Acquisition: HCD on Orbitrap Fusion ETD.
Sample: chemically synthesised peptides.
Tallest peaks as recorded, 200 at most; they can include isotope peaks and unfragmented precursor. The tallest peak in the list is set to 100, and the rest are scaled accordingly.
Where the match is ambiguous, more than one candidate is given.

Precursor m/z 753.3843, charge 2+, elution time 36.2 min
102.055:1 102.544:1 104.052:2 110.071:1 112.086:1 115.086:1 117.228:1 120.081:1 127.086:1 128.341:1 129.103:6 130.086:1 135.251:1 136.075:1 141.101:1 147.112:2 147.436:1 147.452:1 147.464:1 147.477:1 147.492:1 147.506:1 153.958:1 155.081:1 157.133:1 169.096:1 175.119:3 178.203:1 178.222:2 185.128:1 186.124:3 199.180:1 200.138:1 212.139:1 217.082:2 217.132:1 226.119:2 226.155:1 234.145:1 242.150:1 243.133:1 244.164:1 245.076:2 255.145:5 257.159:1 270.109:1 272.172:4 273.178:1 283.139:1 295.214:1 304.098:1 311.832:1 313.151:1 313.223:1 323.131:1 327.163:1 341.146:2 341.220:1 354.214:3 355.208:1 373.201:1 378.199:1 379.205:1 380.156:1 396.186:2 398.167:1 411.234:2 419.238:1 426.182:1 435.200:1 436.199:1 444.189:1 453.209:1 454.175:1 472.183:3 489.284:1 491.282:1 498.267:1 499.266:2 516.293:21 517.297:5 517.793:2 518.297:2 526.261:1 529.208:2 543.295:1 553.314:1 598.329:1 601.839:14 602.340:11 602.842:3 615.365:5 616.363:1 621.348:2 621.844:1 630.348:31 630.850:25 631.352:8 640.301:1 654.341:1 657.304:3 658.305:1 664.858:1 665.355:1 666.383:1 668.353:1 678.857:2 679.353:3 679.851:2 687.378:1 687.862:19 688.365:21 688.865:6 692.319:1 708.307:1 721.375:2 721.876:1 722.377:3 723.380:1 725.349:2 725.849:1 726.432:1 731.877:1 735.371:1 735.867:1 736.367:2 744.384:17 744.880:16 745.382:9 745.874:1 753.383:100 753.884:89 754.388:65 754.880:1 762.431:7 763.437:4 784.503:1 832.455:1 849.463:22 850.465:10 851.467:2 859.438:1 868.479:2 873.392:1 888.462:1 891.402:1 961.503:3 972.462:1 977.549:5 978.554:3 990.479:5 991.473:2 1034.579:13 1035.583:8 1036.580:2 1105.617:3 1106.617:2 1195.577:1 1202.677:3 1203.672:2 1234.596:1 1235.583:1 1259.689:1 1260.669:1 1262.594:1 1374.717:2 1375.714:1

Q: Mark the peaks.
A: 175.119 y1, 272.172 y2, 419.238 y3, 516.293 y4, 615.365 y5, 762.431 y6, 849.463 y7, 977.549 y8, 489.284 y8 2+, 1034.579 y9, 1105.617 y10, 553.314 y10 2+, 1202.677 y11, 601.839 y11 2+, 1259.689 y12, 630.348 y12 2+, 1374.717 y13, 687.862 y13 2+, 304.098 b3, 472.183 b5, 529.208 b6, 657.304 b7, 891.402 b9, 990.479 b10, 1234.596 b12, 255.145 y2-NH3, 499.266 y4-NH3, 598.329 y5-NH3, 621.348 y12-H2O 2+, 678.857 y13-H2O 2+, 679.353 y13-NH3 2+, 454.175 b5-H2O, 873.392 b9-H2O, 972.462 b10-H2O, 444.189 a5, 744.384 prec-H2O 2+, 753.383 prec 2+, 127.086 internal-GP-CO, 141.101 internal-PA-CO, 155.081 internal-GP, 169.096 internal-PA, 186.124 internal-GK, 226.119 internal-GPA, 257.159 internal-AGK, 270.109 internal-N[Deamidated]GP, 283.139 internal-GPAG, 341.146 internal-N[Deamidated]GPA, 354.214 internal-PAGK, 104.052 imm(M), 112.086 imm(R-NH3), 120.081 imm(F), 273.178 y2 iso1, 517.297 y4 iso1, 518.297 y4 iso2, 602.340 y11 2+ iso1, 602.842 y11 2+ iso2, 616.363 y5 iso1, 621.844 y12-H2O 2+ iso1, 630.850 y12 2+ iso1, 631.352 y12 2+ iso2, 658.305 b7 iso1, 679.851 y13-NH3 2+ iso1, 688.365 y13 2+ iso1, 688.865 y13 2+ iso2, 744.880 prec-H2O 2+ iso1, 745.382 prec-H2O 2+ iso2, 745.874 prec-H2O 2+ iso3, 753.884 prec 2+ iso1, 754.388 prec 2+ iso2, 754.880 prec 2+ iso3, 763.437 y6 iso1, 850.465 y7 iso1, 851.467 y7 iso2, 978.554 y8 iso1, 991.473 b10 iso1, 1035.583 y9 iso1, 1036.580 y9 iso2, 1106.617 y10 iso1, 1203.672 y11 iso1, 1235.583 b12 iso1, 1375.714 y13 iso1

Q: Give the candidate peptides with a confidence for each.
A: MN[Deamidated]GPAGKSFVPFPR
Confidence in the match: near certain, 99%

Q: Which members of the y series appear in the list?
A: y1, y2, y3, y4, y5, y6, y7, y8, y9, y10, y11, y12 and y13.

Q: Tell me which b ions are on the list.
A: b3, b5, b6, b7, b9, b10 and b12.

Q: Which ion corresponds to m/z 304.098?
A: mz=304.098; ion=b3; description=the first 3 residues (MNG), charge 1+